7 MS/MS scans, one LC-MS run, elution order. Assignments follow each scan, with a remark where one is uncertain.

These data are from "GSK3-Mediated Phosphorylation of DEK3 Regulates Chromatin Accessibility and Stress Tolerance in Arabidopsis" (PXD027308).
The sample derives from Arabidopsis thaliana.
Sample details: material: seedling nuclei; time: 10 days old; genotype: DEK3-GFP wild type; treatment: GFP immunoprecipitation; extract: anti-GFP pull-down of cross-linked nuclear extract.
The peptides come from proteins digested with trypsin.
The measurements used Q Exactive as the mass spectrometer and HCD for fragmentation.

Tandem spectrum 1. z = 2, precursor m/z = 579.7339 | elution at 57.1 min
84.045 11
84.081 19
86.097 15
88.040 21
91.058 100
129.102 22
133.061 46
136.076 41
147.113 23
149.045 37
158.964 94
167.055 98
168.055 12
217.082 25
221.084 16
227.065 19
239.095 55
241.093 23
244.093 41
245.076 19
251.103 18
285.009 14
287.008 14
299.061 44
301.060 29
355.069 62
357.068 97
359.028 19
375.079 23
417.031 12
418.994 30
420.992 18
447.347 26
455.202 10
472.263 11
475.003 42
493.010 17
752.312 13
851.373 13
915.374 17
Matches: {"DQYEQ(deam)M(ox)AEK": "50%"}
Peak annotations: 136.076 [Y immonium]; 244.093 [b2]; 147.113 [y1]; 129.102 [y1-H2O]; 88.040 [a1]; 84.081 [K-NH3 immonium]; 227.065 [b2-NH3]; 915.374 [y7]; 752.312 [y6]; 851.373 [y7-CH4SO]; 84.045 [E-H2O immonium]

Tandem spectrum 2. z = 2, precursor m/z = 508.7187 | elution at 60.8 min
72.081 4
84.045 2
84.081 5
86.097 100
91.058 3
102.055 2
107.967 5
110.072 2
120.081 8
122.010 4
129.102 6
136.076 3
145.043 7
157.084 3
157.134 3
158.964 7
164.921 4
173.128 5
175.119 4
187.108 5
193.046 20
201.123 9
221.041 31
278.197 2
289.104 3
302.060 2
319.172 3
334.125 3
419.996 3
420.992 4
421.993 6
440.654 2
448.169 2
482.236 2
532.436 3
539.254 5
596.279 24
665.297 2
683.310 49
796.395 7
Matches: {"C[+45.9877]AISGGYGSR": "90%"}
Peak annotations: 86.097 [L/I immonium]; 683.310 [y7]; 221.041 [b2]; 596.279 [y6]; 193.046 [a2]; 201.123 [IS internal]; 796.395 [y8]; 173.128 [IS-CO internal]; 539.254 [y5]; 122.010 [a1]; 175.119 [y1]; 319.172 [y3]; 136.076 [Y immonium]; 334.125 [b3]; 482.236 [y4]; 665.297 [y7-H2O]

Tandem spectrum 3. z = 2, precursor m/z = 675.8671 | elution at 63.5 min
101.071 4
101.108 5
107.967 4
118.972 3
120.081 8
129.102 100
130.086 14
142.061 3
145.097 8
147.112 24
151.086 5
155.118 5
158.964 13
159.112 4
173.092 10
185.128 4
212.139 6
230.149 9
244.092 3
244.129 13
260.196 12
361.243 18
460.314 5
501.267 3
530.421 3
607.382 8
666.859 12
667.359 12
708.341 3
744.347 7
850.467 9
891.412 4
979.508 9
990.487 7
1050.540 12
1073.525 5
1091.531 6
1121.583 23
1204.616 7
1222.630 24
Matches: unknown

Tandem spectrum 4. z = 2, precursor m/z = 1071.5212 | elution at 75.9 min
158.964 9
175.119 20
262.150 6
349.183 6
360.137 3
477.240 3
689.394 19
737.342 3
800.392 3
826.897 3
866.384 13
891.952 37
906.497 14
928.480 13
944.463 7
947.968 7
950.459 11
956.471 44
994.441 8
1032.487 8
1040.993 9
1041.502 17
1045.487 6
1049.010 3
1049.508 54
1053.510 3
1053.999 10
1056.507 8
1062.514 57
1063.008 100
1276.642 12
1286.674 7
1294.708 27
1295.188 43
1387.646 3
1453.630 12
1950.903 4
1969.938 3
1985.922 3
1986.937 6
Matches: not identified

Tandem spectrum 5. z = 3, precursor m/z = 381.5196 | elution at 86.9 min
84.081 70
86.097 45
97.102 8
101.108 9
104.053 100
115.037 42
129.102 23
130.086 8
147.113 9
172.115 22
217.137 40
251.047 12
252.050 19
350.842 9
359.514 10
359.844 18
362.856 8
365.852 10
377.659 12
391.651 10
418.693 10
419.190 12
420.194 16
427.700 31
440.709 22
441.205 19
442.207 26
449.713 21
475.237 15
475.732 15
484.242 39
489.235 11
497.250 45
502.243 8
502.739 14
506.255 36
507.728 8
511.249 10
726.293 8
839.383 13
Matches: {"MIIQEELTK, carrying a calcium ion in place of two protons (+37.947 Da) at an undetermined site": "25%"}
Peak annotations: 104.053 [M immonium]; 84.081 [K-NH3 immonium]; 86.097 [L/I immonium]; 497.250 [y8-H2O 2+]; 217.137 [a2]; 506.255 [y8 2+]; 129.102 [y1-H2O]; 440.709 [y7-H2O 2+]; 449.713 [y7 2+]; 441.205 [y7-NH3 2+]; 101.108 [K immonium]; 147.113 [y1]; 130.086 [y1-NH3]

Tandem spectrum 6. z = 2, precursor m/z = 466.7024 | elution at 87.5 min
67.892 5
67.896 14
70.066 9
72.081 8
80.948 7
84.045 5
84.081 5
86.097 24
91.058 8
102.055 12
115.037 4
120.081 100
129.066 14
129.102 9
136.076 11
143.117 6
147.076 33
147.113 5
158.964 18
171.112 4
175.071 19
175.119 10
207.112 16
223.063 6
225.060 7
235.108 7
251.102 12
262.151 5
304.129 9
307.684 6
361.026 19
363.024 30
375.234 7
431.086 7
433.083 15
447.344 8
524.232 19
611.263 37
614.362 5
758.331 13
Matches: {"SSFSC[+45.9877]LSR": "90%"}
Organism: Homo sapiens
Peak annotations: 120.081 [F immonium]; 611.263 [y5]; 147.076 [a2]; 86.097 [L/I immonium]; 175.071 [b2]; 524.232 [y4]; 207.112 [SF-CO internal]; 758.331 [y6]; 175.119 [y1]; 304.129 [b3-H2O]; 375.234 [y3]; 235.108 [SF internal]; 262.151 [y2]

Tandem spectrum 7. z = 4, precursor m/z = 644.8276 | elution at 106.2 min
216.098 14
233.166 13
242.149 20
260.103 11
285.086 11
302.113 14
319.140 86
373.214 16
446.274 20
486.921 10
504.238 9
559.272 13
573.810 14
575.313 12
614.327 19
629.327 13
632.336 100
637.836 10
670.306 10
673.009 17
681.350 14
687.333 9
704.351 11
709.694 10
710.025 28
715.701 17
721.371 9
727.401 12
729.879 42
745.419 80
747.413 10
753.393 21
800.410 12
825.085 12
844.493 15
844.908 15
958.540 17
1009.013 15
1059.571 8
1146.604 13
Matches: {"NGFIQSLKDDPSQSTNVLGEAK(succ)K": "40%"}
Peak annotations: 632.336 [y5]; 319.140 [b3]; 745.419 [y6]; 729.879 [y13 2+]; 753.393 [y20 3+]; 242.149 [IQ internal]; 614.327 [y5-H2O]; 958.540 [y8]; 673.009 [y18 3+]; 715.701 [y19 3+]; 373.214 [y6 2+]; 1009.013 [y18 2+]; 844.908 [y15 2+]; 844.493 [y7]; 216.098 [QS internal]; 573.810 [y10 2+]; 681.350 [y12 2+]; 302.113 [b3-NH3]; 629.327 [y11-NH3 2+]; 1146.604 [y10]; 575.313 [y4]; 727.401 [y6-H2O]; 637.836 [y11 2+]; 486.921 [y13 3+]; 721.371 [y13-NH3 2+]; 1059.571 [y9]